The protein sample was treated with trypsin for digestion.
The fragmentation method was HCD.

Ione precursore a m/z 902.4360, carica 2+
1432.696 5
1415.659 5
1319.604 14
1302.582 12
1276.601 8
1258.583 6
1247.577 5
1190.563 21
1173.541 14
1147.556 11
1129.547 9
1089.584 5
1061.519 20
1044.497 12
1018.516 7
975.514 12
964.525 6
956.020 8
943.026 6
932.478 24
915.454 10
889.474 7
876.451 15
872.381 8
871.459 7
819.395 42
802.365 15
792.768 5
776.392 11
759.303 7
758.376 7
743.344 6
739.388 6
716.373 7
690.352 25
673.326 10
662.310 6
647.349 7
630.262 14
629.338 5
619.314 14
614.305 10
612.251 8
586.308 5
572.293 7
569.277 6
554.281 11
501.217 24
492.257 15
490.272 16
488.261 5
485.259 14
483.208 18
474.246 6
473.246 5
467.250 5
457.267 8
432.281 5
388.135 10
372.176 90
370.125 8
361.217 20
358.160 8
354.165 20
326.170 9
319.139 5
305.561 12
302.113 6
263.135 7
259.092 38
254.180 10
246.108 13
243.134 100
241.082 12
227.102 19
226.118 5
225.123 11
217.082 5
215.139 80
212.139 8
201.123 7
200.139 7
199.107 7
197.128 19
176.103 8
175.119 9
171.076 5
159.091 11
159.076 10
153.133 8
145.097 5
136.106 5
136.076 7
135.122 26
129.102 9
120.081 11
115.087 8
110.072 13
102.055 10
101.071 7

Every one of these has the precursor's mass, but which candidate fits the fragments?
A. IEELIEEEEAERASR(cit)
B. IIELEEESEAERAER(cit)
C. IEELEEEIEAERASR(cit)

C, which is IEELEEEIEAERASR(cit).

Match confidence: strong
Explained peaks:
243.134 → b_2
372.176 → b_3
215.139 → a_2
819.395 → y_7
259.092 → internal EE
690.352 → y_6
501.217 → internal EELE
932.478 → y_8
1190.563 → y_10
354.165 → b_3-H2O
1061.519 → y_9
490.272 → y_4
802.365 → y_7-NH3
1319.604 → y_11
485.259 → b_4
1173.541 → y_10-NH3
619.314 → y_5
246.108 → y_2-NH3
1044.497 → y_9-NH3
1302.582 → y_11-NH3
241.082 → internal EE-H2O
225.123 → b_2-H2O
159.076 → y_1-NH3
102.055 → imm(E)
614.305 → b_5
673.326 → y_6-NH3
915.454 → y_8-NH3
388.135 → internal EEE
872.381 → b_7
176.103 → y_1
370.125 → internal EEE-H2O
457.267 → a_4
263.135 → y_2
743.344 → b_6
586.308 → a_5
473.246 → y_4-NH3
1415.659 → y_12-NH3
467.250 → b_4-H2O
1432.696 → y_12